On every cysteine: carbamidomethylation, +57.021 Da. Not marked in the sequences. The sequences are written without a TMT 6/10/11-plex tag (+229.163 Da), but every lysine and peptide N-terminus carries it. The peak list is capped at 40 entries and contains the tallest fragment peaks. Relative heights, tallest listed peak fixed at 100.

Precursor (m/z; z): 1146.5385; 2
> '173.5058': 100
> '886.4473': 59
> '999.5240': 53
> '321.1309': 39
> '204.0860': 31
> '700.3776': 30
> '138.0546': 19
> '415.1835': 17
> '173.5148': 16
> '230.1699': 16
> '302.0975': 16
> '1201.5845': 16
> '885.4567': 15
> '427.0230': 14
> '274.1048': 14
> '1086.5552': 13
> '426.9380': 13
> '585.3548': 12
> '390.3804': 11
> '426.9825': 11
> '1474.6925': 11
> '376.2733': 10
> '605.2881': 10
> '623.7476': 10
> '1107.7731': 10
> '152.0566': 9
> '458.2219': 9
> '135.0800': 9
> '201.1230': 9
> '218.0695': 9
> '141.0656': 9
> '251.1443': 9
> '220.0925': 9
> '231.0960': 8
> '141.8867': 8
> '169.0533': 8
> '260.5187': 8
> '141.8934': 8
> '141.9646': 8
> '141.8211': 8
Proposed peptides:
* NLQDGQ[+0.9840]ISDTGDLGEDIASN (0.90)
PTMs: deamidation on Q6; Chemical formula: C90[13C]4H151N24[15N]O41; Calculated monoisotopic mass: 2291.0604 Da; Error: +0.9 ppm; Taxon: Homo sapiens; Measured neutral mass: 2291.062 Da; Residues the ladder does not order: N1-Q3, G5-Q6, T10-D12, L13-A18, S19-N20
Fragment matches: y2 = 220.0925; b3 = 585.3548; b4 = 700.3776; b6 = 886.4473; b7 = 999.5240; b8 = 1086.5552; b9 = 1201.5845; b12 = 1474.6925; y3-NH3 = 274.1048; int DGQ[+0.9840] = 302.0975; int DGQ[+0.9840]I = 415.1835; intact tag = 230.1699

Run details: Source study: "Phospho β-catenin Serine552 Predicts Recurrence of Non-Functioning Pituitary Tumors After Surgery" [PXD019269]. The sample comes from Homo sapiens. Conditions of this sample: material: pituitary tumour tissue; clinical group: non-functioning pituitary tumour; extract: TiO2 phosphopeptide enrichment; tmt channels: non-invasive/non-recurrent (126), invasive (127, 129), recurrent (130); fraction: bRPLC fraction 6. For digestion, trypsin was used. These are HCD spectra acquired on LTQ Orbitrap.